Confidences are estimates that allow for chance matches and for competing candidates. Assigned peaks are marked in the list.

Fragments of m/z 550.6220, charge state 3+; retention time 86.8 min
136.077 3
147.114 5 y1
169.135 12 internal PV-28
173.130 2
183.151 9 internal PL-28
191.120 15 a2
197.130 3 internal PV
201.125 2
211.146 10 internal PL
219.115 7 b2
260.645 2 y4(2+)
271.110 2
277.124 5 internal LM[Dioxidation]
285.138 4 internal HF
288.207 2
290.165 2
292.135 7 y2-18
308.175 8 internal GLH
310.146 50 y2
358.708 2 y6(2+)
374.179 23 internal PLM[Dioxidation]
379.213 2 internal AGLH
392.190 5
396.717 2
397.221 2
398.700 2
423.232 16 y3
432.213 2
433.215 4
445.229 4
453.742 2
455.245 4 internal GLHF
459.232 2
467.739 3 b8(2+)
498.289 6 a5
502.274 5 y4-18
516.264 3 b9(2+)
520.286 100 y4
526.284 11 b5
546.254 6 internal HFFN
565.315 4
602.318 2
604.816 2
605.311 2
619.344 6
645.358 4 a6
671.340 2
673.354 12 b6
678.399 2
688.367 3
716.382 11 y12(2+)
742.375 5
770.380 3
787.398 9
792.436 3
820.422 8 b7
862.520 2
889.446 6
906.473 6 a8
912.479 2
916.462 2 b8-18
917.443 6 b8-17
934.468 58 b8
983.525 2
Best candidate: FAGLHFFNPVPLM[Dioxidation]K (confidence 45%)

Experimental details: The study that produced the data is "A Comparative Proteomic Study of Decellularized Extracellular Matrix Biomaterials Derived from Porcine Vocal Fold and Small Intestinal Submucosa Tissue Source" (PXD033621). Origin (species): Sus scrofa. Conditions of this sample: material: small intestinal submucosa; treatment: decellularized (commercial). Cleaved with trypsin. Mass spectrometer: Orbitrap Fusion.